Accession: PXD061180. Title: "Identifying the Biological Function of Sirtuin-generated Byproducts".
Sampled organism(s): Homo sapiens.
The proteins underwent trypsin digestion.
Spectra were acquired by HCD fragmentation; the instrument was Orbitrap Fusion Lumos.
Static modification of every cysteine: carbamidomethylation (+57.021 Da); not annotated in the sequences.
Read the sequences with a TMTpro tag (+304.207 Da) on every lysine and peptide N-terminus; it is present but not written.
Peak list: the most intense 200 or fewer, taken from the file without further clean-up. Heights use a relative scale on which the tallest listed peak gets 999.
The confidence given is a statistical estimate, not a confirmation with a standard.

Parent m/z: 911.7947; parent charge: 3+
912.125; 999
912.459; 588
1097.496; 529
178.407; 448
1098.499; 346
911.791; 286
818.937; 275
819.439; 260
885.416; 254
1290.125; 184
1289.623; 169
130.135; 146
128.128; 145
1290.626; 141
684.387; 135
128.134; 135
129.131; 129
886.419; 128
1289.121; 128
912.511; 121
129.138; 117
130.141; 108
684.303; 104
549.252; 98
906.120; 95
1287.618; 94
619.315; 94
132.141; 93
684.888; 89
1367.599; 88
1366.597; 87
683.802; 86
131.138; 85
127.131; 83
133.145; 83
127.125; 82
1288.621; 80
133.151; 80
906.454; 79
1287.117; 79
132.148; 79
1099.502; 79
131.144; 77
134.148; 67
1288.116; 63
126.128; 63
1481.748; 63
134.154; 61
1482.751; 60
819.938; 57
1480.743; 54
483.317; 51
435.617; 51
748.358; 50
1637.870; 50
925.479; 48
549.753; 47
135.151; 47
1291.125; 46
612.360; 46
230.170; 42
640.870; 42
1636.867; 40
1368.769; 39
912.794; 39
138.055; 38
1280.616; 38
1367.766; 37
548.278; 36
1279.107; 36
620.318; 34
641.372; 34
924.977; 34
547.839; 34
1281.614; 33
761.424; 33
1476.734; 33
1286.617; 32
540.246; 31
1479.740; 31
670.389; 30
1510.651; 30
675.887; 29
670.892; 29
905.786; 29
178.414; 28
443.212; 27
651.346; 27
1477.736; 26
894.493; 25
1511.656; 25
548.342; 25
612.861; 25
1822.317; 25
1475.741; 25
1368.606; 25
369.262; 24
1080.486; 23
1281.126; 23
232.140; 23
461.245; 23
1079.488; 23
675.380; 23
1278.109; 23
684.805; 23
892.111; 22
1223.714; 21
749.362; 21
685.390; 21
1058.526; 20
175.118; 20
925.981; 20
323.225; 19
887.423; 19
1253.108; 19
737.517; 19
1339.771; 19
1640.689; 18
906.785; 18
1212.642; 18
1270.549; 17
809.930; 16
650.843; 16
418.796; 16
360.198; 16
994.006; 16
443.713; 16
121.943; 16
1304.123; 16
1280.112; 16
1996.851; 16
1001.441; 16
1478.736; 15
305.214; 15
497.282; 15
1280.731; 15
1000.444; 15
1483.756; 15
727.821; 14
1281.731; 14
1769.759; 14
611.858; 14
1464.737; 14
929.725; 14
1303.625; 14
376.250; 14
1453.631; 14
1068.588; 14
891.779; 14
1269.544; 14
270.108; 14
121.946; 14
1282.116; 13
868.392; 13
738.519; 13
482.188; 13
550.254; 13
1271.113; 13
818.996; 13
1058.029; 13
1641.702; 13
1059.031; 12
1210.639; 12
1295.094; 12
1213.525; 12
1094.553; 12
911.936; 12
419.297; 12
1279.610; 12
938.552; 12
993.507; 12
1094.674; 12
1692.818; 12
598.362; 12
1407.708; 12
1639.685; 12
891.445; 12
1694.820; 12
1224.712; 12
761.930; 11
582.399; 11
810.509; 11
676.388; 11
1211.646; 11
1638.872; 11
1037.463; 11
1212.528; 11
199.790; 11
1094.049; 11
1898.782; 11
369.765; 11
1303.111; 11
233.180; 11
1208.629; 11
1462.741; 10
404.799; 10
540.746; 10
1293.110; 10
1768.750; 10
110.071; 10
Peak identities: y1 = 175.118, y2 = 232.140, y3 = 360.198, y4 = 461.245, y5 = 548.278, y6 = 619.315, y7 = 748.358, y8 = 885.416, y8^2 = 443.212, y9 = 1000.444, y10 = 1097.496, y10^2 = 549.252, y11 = 1212.528, y12 = 1269.544, y13 = 1366.597, y13^2 = 683.802, y14 = 1453.631, y15 = 1510.651, y16 = 1639.685, y17 = 1768.750, y19 = 1996.851, b1 = 737.517, b1^2 = 369.262, b2^2 = 418.796, b3^2 = 483.317, b4 = 1094.674, b4^2 = 547.839, b5 = 1223.714, b5^2 = 612.360, b6 = 1280.731, b6^2 = 640.870, b7 = 1367.766, b7^2 = 684.387, b9^2 = 761.424, b10 = 1636.867, b10^2 = 818.937, b12^2 = 924.977, b13^2 = 993.507, b14^2 = 1058.029, y8-NH3 = 868.392, y10-H2O = 1079.488, y10-H2O^2 = 540.246, b7-H2O^2 = 675.380, b10-H2O^2 = 809.930, b19-H2O^2 = 1271.113, a7 = 1339.771, precursor-H2O^3 = 905.786, precursor-NH3^3 = 906.120, precursor^3 = 911.791, internal-PGD = 270.108, internal-PGDPD = 482.188, Imm-H = 110.071, whole tag = 305.214, reporter ion = 126.128, reporter ion = 127.125, reporter ion = 127.131, reporter ion = 128.128, reporter ion = 128.134, reporter ion = 129.131, reporter ion = 129.138, reporter ion = 130.135, reporter ion = 130.141, reporter ion = 131.138, reporter ion = 131.144, reporter ion = 132.141, reporter ion = 132.148, reporter ion = 133.145, reporter ion = 133.151, reporter ion = 134.148, reporter ion = 134.154, reporter ion = 135.151, b1^2 M+1 = 369.765, b2^2 M+1 = 419.297, y8^2 M+1 = 443.713, y10-H2O^2 M+1 = 540.746, b4^2 M+1 = 548.342, y10^2 M+1 = 549.753, y10^2 M+2 = 550.254, b5^2 M+1 = 612.861, y6 M+1 = 620.318, b6^2 M+1 = 641.372, b7-H2O^2 M+1 = 675.887, b7-H2O^2 M+2 = 676.388, y13^2 M+1 = 684.303, y13^2 M+2 = 684.805, b7^2 M+1 = 684.888, b7^2 M+2 = 685.390, b1 M+1 = 738.519, y7 M+1 = 749.362, b9^2 M+1 = 761.930, b10^2 M+1 = 819.439, b10^2 M+2 = 819.938, y8 M+1 = 886.419, y8 M+2 = 887.423, precursor-NH3^3 M+1 = 906.454, precursor-NH3^3 M+2 = 906.785, b12^2 M+1 = 925.479, b12^2 M+2 = 925.981, b13^2 M+1 = 994.006, y9 M+1 = 1001.441, b14^2 M+1 = 1058.526, b14^2 M+2 = 1059.031, y10-H2O M+1 = 1080.486, y10 M+1 = 1098.499, y10 M+2 = 1099.502, y11 M+1 = 1213.525, b5 M+1 = 1224.712, y12 M+1 = 1270.549, b6 M+1 = 1281.731, y13 M+1 = 1367.599, y13 M+2 = 1368.606, b7 M+1 = 1368.769, y15 M+1 = 1511.656, b10 M+1 = 1637.870, b10 M+2 = 1638.872, y16 M+1 = 1640.689, y16 M+2 = 1641.702, y17 M+1 = 1769.759
First choice: KVEEEGSPGDPDHEASTQGR
How sure: 99%
Not ruled out: none in contention
Molecular formula: C101[13C]14H183N29[15N]4O43
Theoretical neutral mass: 2732.3499 Da
Precursor error: +4.5 ppm
Matched intensity: 59%
Source protein: Opioid growth factor receptor (OGFR, Q9NZT2)
Protein positions: 309-328